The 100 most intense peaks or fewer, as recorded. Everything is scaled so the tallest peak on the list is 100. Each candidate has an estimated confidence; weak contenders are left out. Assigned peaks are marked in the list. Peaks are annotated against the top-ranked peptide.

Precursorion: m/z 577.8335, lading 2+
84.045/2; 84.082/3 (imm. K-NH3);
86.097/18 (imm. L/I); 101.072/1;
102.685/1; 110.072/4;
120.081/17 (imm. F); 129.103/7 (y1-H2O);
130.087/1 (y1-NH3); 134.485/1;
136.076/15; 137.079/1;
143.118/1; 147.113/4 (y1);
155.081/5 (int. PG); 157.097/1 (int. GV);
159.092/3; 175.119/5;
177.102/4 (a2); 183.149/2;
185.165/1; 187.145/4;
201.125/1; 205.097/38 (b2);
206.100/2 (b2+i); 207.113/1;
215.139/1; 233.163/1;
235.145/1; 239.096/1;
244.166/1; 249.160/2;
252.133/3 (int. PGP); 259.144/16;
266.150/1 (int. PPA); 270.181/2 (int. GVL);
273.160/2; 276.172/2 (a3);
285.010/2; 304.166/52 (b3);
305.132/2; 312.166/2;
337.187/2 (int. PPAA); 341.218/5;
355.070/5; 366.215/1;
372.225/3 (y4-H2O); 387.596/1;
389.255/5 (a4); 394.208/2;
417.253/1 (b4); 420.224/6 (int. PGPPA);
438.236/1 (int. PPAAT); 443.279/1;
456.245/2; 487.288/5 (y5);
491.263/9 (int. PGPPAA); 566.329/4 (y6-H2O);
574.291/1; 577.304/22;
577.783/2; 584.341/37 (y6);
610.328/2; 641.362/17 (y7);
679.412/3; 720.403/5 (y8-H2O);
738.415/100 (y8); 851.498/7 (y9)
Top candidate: FGVLPGPPAATK, 99%
PTMs: none | Calculated monoisotopic mass: 1153.6495 Da | Precursor error: +2.5 ppm | Explained intensity: 75% | Bond coverage: 7 of 11 | Precursor neutral mass: 1153.652 Da

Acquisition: In terms of species, the sample is from Verticillium dahliae JR2. Mycelium grown 72 h in potato dextrose medium; lysate GFP-Trap pull-down, glycine elution, chloroform-methanol precipitation, RapiGest, trypsin digestion, StageTip cleanup; nanoLC on PepMap C18 50 cm column, Q Exactive HF, HCD, label-free quantification. Recorded for this sample: strain: JR2; material: mycelium; medium: potato dextrose medium; time: 72 h growth; extract: GFP-Trap affinity pull-down. Protease used: trypsin. Run on Q Exactive HF. Note that fragments of known charge are reported as if singly charged.